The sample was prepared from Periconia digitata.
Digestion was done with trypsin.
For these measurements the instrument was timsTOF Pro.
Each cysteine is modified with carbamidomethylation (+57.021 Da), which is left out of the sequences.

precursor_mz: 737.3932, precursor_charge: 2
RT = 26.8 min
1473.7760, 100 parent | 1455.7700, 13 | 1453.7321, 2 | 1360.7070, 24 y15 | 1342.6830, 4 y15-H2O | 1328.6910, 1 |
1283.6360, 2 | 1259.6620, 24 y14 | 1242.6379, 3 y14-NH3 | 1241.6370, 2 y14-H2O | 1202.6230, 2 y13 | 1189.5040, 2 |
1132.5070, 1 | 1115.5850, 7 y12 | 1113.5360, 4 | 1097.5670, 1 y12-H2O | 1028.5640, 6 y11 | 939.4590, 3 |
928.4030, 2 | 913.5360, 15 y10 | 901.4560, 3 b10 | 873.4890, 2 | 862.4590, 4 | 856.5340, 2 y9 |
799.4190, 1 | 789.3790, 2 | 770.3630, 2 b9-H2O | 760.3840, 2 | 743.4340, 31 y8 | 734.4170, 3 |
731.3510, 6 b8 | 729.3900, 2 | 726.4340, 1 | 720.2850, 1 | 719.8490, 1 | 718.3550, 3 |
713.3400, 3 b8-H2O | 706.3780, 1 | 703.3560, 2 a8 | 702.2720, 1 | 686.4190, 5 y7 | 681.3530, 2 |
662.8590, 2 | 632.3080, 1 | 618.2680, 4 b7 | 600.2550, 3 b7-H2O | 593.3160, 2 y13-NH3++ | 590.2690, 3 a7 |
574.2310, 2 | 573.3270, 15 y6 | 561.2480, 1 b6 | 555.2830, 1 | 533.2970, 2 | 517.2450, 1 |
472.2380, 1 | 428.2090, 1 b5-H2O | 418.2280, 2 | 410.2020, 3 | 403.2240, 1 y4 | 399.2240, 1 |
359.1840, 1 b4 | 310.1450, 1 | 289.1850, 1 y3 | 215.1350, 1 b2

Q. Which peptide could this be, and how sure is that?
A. ITGSSDGLGLGLNAAK
Conf.: firm
Could also be: -